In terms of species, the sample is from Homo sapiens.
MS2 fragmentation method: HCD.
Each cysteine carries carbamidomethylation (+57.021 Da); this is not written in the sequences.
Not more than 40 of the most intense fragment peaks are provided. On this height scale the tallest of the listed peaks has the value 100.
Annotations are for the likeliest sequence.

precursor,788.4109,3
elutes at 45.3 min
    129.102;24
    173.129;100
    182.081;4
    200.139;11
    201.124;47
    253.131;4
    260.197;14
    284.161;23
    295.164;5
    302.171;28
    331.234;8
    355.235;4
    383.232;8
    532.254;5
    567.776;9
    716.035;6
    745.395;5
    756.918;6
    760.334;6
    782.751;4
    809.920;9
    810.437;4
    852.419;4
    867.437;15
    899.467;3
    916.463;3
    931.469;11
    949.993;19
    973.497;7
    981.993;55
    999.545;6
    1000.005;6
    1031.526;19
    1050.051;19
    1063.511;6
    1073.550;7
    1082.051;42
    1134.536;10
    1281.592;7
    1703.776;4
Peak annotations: 260.197 y2+ +KL, 331.234 y3+ +A, 809.920 y15++, 931.469 y17++ +QD, 981.993 y18++ +T, 1031.526 y19++ +V, 1082.051 y20++ +T, 201.124 b2+ +SI, 302.171 b3+ +T, 899.467 y17-CH4SO++, 949.993 y18-CH4SO++, 1050.051 y20-CH4SO++, 284.161 b3-H2O+, 383.232 b4-H2O+, 173.129 a2+, 200.139 int AK
Likeliest peptide: SITVTQDEGIRPSTTM[Oxidation]EGLAKL
Probability: 0.90
PTMs: oxidation on M16
Calculated monoisotopic mass: 2362.2050 Da
Precursor mass error: +2.5 ppm
Bonds covered: 7 of 21
Protein match: 3-ketoacyl-CoA thiolase, peroxisomal (ACAA1, P09110)
Species: Homo sapiens
Precursor neutral mass: 2362.211 Da
Stretches of unproven order: S1-I2, Q6-D7, E8-L19, K21-L22